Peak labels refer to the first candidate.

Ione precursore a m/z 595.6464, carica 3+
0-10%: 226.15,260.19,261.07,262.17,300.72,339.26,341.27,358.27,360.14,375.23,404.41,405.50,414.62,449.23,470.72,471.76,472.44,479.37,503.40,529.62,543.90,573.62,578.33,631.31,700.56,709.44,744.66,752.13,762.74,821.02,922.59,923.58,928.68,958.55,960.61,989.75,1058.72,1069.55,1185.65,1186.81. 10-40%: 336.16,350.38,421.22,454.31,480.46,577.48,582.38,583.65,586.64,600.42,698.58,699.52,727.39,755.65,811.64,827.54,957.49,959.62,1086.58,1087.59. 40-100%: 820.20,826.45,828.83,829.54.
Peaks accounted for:
m/z 375.23: y3
m/z 503.40: y4
m/z 600.42: y5
m/z 300.72: y5++
m/z 699.52: y6
m/z 350.38: y6++
m/z 959.62: y8
m/z 480.46: y8++
m/z 1058.72: y9
m/z 573.62: y10++
m/z 698.58: y12++
m/z 755.65: y13++
m/z 828.83: y14++
m/z 727.39: b6
m/z 826.45: b7
m/z 957.49: b8
m/z 479.37: b8++
m/z 1086.58: b9
m/z 543.90: b9++
m/z 1185.65: b10
m/z 762.74: b13++
m/z 820.20: b14++
m/z 358.27: y3-NH3
m/z 582.38: y5-H2O
m/z 709.44: b6-H2O
m/z 1069.55: b9-NH3
m/z 700.56: y6 isotope
m/z 827.54: b7 isotope
m/z 958.55: b8 isotope
m/z 960.61: y8 isotope
m/z 1087.59: b9 isotope
m/z 1186.81: b10 isotope
Proposed peptide: KFNYSSVMEVPKIDK [firm, 99%]
Modifications: none | Calculated mass: 1783.9179 Da | Mass error: -0.3 ppm | Share of listed intensity explained: 65% | Bonds covered: 13 of 14 | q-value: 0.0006 | Protein: Large ribosomal subunit protein uL5 (rplE, A6QJ80) | Protein's organism: Staphylococcus aureus | Neutral mass: 1783.917 Da

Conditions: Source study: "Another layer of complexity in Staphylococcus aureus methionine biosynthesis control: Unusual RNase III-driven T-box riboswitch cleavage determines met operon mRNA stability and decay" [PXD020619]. Sample origin: Staphylococcus aureus subsp. aureus str. Newman. Sample conditions: strain: Newman; material: cells; medium: chemically defined medium without methionine; treatment: methionine addition after methionine deprivation; dose: 10 mM methionine. The enzyme used for digestion was trypsin. Fragments were measured at unit resolution, so match them within 0.5 m/z.